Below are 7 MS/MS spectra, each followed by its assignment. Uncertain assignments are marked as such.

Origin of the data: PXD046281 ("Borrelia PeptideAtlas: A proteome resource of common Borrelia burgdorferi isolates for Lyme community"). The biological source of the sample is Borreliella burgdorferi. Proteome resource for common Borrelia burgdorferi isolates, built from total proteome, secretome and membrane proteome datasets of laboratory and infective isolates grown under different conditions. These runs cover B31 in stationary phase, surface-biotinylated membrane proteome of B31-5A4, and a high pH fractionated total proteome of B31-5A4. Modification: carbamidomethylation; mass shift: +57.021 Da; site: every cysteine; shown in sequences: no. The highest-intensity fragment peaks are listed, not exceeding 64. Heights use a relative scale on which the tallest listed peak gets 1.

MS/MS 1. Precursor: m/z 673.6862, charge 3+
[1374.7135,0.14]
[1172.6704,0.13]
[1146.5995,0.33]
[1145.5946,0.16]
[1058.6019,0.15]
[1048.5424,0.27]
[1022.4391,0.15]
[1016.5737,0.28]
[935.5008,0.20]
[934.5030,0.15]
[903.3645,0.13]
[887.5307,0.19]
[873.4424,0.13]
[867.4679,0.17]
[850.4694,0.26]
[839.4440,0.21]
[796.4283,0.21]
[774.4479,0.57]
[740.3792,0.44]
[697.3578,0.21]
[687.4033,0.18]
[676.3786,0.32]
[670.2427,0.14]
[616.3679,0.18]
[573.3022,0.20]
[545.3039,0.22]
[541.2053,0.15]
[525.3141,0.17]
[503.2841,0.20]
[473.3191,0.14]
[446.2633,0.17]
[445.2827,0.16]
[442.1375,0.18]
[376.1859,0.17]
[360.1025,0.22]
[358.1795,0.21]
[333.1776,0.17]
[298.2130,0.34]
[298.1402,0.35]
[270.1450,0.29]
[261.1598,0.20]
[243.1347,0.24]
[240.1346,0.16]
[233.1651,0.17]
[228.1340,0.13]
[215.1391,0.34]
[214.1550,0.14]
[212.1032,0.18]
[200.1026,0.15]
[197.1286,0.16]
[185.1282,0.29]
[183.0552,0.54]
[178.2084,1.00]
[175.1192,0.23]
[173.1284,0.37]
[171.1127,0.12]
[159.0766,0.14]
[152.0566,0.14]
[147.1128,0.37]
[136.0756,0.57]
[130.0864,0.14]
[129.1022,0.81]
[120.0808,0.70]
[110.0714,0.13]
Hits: unknown

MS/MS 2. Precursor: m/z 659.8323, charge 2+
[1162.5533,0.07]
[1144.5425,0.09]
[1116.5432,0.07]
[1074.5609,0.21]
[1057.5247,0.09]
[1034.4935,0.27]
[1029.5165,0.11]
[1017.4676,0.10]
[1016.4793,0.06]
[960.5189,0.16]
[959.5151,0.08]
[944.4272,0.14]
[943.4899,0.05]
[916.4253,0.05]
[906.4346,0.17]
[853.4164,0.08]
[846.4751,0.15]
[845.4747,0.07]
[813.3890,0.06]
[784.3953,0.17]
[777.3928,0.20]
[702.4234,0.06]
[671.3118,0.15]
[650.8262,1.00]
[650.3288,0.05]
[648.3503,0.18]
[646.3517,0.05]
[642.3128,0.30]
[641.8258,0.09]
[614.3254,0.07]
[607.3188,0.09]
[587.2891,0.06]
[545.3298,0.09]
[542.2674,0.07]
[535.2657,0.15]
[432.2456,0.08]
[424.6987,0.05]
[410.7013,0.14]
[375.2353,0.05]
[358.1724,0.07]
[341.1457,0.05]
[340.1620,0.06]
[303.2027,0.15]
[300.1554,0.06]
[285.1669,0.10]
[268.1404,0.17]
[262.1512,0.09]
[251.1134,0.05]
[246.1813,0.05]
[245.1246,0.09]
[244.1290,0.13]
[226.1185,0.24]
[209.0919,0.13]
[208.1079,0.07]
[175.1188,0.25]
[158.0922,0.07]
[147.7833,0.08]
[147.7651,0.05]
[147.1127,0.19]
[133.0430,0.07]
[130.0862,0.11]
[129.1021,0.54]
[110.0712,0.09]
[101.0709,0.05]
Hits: no reliable match

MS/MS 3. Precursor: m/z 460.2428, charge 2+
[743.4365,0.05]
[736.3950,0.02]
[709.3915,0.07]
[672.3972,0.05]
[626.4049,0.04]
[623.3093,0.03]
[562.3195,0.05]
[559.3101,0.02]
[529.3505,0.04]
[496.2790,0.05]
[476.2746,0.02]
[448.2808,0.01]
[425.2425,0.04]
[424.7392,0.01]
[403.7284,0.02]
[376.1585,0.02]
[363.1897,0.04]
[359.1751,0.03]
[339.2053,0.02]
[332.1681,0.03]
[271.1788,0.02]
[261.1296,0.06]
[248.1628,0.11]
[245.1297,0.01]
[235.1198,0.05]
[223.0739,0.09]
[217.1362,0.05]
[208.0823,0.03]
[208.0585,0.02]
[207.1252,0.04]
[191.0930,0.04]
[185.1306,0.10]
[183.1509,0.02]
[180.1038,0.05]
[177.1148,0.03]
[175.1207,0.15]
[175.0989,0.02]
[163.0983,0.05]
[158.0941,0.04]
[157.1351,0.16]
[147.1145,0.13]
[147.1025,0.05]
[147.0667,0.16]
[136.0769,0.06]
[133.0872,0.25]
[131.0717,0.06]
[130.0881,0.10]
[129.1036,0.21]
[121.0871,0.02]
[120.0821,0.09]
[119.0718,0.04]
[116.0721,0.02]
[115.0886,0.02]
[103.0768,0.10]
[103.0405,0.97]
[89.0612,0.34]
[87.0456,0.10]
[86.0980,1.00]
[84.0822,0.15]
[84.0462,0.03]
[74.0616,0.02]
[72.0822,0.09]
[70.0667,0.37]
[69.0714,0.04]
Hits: {"KEAN[Deamidated]LN[Deamidated]TK": "probable", "KEANLN[Deamidated]TK isolated at M+1": "outside chance"}
The extra dalton could be deamidation or an isotope peak.
Mods: deamidation on N4 and deamidation on N6 | Calculated mass: 918.4658 Da | Order taken from the database: K1-N4
Peak annotations under the best match:
[743.4365,0.05] "unknown"
[736.3950,0.02] "unknown"
[709.3915,0.07] "unknown"
[672.3972,0.05] "unknown"
[626.4049,0.04] "unknown"
[623.3093,0.03] "unknown"
[562.3195,0.05] "unknown"
[559.3101,0.02] "unknown"
[529.3505,0.04] "unknown"
[496.2790,0.05] "unknown"
[476.2746,0.02] "y4"
[448.2808,0.01] "unknown"
[425.2425,0.04] "unknown"
[424.7392,0.01] "unknown"
[403.7284,0.02] "unknown"
[376.1585,0.02] "unknown"
[363.1897,0.04] "y3"
[359.1751,0.03] "unknown"
[339.2053,0.02] "unknown"
[332.1681,0.03] "unknown"
[271.1788,0.02] "unknown"
[261.1296,0.06] "unknown"
[248.1628,0.11] "y2"
[245.1297,0.01] "unknown"
[235.1198,0.05] "unknown"
[223.0739,0.09] "unknown"
[217.1362,0.05] "unknown"
[208.0823,0.03] "unknown"
[208.0585,0.02] "unknown"
[207.1252,0.04] "unknown"
[191.0930,0.04] "unknown"
[185.1306,0.10] "unknown"
[183.1509,0.02] "unknown"
[180.1038,0.05] "unknown"
[177.1148,0.03] "unknown"
[175.1207,0.15] "unknown"
[175.0989,0.02] "unknown"
[163.0983,0.05] "unknown"
[158.0941,0.04] "unknown"
[157.1351,0.16] "unknown"
[147.1145,0.13] "y1"
[147.1025,0.05] "unknown"
[147.0667,0.16] "unknown"
[136.0769,0.06] "unknown"
[133.0872,0.25] "unknown"
[131.0717,0.06] "unknown"
[130.0881,0.10] "y1-NH3"
[129.1036,0.21] "y1-H2O"
[121.0871,0.02] "unknown"
[120.0821,0.09] "unknown"
[119.0718,0.04] "unknown"
[116.0721,0.02] "unknown"
[115.0886,0.02] "unknown"
[103.0768,0.10] "unknown"
[103.0405,0.97] "unknown"
[89.0612,0.34] "unknown"
[87.0456,0.10] "unknown"
[86.0980,1.00] "imm. L/I"
[84.0822,0.15] "imm. K-NH3"
[84.0462,0.03] "imm. E-H2O"
[74.0616,0.02] "imm. T"
[72.0822,0.09] "unknown"
[70.0667,0.37] "unknown"
[69.0714,0.04] "unknown"

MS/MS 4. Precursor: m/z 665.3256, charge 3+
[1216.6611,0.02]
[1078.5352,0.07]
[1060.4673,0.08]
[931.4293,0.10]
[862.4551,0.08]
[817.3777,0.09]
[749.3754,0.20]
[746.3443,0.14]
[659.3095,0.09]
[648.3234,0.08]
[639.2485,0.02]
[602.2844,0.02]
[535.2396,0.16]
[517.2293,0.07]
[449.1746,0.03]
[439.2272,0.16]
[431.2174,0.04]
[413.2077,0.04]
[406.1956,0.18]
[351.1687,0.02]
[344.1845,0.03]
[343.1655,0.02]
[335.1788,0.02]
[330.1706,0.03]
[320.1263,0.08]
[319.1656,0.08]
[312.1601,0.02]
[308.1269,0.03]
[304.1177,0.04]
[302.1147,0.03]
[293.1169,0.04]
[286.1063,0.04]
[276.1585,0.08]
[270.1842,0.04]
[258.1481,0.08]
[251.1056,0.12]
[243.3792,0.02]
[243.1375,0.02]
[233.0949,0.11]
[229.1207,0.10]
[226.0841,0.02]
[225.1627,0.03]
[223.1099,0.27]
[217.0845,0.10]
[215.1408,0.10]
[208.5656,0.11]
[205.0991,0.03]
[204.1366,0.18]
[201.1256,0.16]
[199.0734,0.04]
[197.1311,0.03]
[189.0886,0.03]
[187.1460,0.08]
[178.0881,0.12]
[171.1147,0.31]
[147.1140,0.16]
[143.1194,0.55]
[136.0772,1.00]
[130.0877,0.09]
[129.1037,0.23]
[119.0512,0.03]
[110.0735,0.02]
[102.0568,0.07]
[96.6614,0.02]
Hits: unassigned

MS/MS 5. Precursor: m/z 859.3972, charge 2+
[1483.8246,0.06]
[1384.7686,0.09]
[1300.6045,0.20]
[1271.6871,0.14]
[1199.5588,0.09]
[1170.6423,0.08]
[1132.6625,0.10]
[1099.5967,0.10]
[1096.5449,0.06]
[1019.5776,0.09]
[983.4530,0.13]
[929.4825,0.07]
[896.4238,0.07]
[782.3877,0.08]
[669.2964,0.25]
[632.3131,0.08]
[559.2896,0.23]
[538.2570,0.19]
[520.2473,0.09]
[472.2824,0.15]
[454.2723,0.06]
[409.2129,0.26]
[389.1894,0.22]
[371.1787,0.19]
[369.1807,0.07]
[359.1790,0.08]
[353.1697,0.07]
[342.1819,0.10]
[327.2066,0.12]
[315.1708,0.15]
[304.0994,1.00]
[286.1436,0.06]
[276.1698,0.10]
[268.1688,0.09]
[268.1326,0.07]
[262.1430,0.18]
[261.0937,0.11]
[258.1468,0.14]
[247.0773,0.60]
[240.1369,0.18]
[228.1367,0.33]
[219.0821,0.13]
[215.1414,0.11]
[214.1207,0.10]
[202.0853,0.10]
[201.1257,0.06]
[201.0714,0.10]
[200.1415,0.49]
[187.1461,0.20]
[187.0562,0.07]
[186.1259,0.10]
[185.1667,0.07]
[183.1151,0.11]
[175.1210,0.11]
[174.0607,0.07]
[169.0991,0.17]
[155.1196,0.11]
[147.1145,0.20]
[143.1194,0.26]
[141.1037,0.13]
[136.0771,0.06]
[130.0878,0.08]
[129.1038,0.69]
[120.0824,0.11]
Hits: unidentified

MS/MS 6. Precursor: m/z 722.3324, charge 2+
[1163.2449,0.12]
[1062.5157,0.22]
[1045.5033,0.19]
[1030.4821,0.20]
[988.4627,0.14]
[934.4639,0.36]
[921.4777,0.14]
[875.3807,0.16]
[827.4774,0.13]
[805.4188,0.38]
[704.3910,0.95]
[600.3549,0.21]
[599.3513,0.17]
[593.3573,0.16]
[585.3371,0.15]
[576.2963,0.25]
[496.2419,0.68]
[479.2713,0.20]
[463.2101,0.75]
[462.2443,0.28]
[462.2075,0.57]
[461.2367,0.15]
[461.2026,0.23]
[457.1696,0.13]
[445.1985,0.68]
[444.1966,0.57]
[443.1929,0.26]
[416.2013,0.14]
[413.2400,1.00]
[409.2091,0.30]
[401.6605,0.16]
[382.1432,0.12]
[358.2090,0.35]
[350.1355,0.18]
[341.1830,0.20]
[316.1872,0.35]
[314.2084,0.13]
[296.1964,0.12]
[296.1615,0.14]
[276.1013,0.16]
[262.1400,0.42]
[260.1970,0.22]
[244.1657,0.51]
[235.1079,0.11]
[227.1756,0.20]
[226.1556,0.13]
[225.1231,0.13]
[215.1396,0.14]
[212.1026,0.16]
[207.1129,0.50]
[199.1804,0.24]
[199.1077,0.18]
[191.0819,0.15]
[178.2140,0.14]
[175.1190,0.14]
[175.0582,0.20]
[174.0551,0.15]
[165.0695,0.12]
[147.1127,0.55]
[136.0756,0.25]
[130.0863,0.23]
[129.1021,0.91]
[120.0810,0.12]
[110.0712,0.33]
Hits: {"SFM[Oxidation]QEGYNINPK": "secure"}
Mods: oxidation on M3 | Calculated mass: 1442.6500 Da | Order taken from the database: S1-F2, G6-Y7, N8-I9
Peak annotations:
[1163.2449,0.12] "unknown"
[1062.5157,0.22] "y9"
[1045.5033,0.19] "y9-NH3"
[1030.4821,0.20] "unknown"
[988.4627,0.14] "unknown"
[934.4639,0.36] "y8"
[921.4777,0.14] "unknown"
[875.3807,0.16] "unknown"
[827.4774,0.13] "unknown"
[805.4188,0.38] "y7"
[704.3910,0.95] "unknown"
[600.3549,0.21] "unknown"
[599.3513,0.17] "unknown"
[593.3573,0.16] "unknown"
[585.3371,0.15] "y5"
[576.2963,0.25] "unknown"
[496.2419,0.68] "unknown"
[479.2713,0.20] "unknown"
[463.2101,0.75] "unknown"
[462.2443,0.28] "unknown"
[462.2075,0.57] "unknown"
[461.2367,0.15] "unknown"
[461.2026,0.23] "unknown"
[457.1696,0.13] "unknown"
[445.1985,0.68] "unknown"
[444.1966,0.57] "unknown"
[443.1929,0.26] "unknown"
[416.2013,0.14] "unknown"
[413.2400,1.00] "unknown"
[409.2091,0.30] "unknown"
[401.6605,0.16] "unknown"
[382.1432,0.12] "b3"
[358.2090,0.35] "y3"
[350.1355,0.18] "EGY internal"
[341.1830,0.20] "y3-NH3"
[316.1872,0.35] "unknown"
[314.2084,0.13] "unknown"
[296.1964,0.12] "unknown"
[296.1615,0.14] "unknown"
[276.1013,0.16] "unknown"
[262.1400,0.42] "unknown"
[260.1970,0.22] "unknown"
[244.1657,0.51] "y2"
[235.1079,0.11] "b2"
[227.1756,0.20] "unknown"
[226.1556,0.13] "y2-H2O"
[225.1231,0.13] "unknown"
[215.1396,0.14] "unknown"
[212.1026,0.16] "unknown"
[207.1129,0.50] "a2"
[199.1804,0.24] "unknown"
[199.1077,0.18] "unknown"
[191.0819,0.15] "unknown"
[178.2140,0.14] "unknown"
[175.1190,0.14] "unknown"
[175.0582,0.20] "unknown"
[174.0551,0.15] "unknown"
[165.0695,0.12] "unknown"
[147.1127,0.55] "y1"
[136.0756,0.25] "imm. Y"
[130.0863,0.23] "y1-NH3"
[129.1021,0.91] "y1-H2O"
[120.0810,0.12] "imm. F"
[110.0712,0.33] "unknown"

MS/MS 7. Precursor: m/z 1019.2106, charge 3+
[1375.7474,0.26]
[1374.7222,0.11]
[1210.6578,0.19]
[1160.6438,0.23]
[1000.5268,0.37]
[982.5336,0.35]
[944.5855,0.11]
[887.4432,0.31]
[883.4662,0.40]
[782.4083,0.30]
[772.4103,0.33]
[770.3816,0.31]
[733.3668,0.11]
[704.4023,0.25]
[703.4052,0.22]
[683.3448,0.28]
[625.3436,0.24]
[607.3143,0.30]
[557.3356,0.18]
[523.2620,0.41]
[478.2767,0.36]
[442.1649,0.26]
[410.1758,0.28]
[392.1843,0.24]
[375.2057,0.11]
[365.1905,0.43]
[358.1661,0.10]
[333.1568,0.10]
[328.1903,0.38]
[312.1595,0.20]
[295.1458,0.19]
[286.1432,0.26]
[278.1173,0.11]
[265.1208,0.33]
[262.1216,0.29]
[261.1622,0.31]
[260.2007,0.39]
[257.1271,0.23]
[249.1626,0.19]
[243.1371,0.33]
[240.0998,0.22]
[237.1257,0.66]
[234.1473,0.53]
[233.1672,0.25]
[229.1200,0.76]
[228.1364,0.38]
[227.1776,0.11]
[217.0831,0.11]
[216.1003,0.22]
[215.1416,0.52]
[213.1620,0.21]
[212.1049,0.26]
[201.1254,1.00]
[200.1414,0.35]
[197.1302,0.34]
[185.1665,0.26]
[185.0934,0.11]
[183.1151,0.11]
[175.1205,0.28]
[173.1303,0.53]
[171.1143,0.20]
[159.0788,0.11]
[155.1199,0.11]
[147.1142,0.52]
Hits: {"SLKYDYLVIDLGAGTAFNIIDFFLMSK isolated at M+1": "favoured", "SLKYDYLVIDLGAGTAFN[Deamidated]IIDFFLMSK": "outside chance"}
The extra dalton could be deamidation or an isotope peak.
Peak annotations under the best match:
[1375.7474,0.26] "y11 isotope"
[1374.7222,0.11] "y11"
[1210.6578,0.19] "b10"
[1160.6438,0.23] "unknown"
[1000.5268,0.37] "y8"
[982.5336,0.35] "b8"
[944.5855,0.11] "unknown"
[887.4432,0.31] "y7"
[883.4662,0.40] "b7"
[782.4083,0.30] "unknown"
[772.4103,0.33] "y6"
[770.3816,0.31] "b6"
[733.3668,0.11] "unknown"
[704.4023,0.25] "unknown"
[703.4052,0.22] "unknown"
[683.3448,0.28] "unknown"
[625.3436,0.24] "y5"
[607.3143,0.30] "b5"
[557.3356,0.18] "unknown"
[523.2620,0.41] "IDFF internal"
[478.2767,0.36] "y4"
[442.1649,0.26] "YDY internal"
[410.1758,0.28] "DFF internal"
[392.1843,0.24] "DYL internal"
[375.2057,0.11] "FNI internal"
[365.1905,0.43] "y3"
[358.1661,0.10] "unknown"
[333.1568,0.10] "AFN internal"
[328.1903,0.38] "VID internal"
[312.1595,0.20] "unknown"
[295.1458,0.19] "unknown"
[286.1432,0.26] "DLG internal"
[278.1173,0.11] "unknown"
[265.1208,0.33] "unknown"
[262.1216,0.29] "unknown"
[261.1622,0.31] "unknown"
[260.2007,0.39] "unknown"
[257.1271,0.23] "unknown"
[249.1626,0.19] "unknown"
[243.1371,0.33] "unknown"
[240.0998,0.22] "unknown"
[237.1257,0.66] "unknown"
[234.1473,0.53] "y2"
[233.1672,0.25] "unknown"
[229.1200,0.76] "unknown"
[228.1364,0.38] "unknown"
[227.1776,0.11] "unknown"
[217.0831,0.11] "unknown"
[216.1003,0.22] "unknown"
[215.1416,0.52] "unknown"
[213.1620,0.21] "unknown"
[212.1049,0.26] "unknown"
[201.1254,1.00] "b2"
[200.1414,0.35] "unknown"
[197.1302,0.34] "unknown"
[185.1665,0.26] "unknown"
[185.0934,0.11] "unknown"
[183.1151,0.11] "b2-H2O"
[175.1205,0.28] "unknown"
[173.1303,0.53] "a2"
[171.1143,0.20] "unknown"
[159.0788,0.11] "unknown"
[155.1199,0.11] "unknown"
[147.1142,0.52] "y1"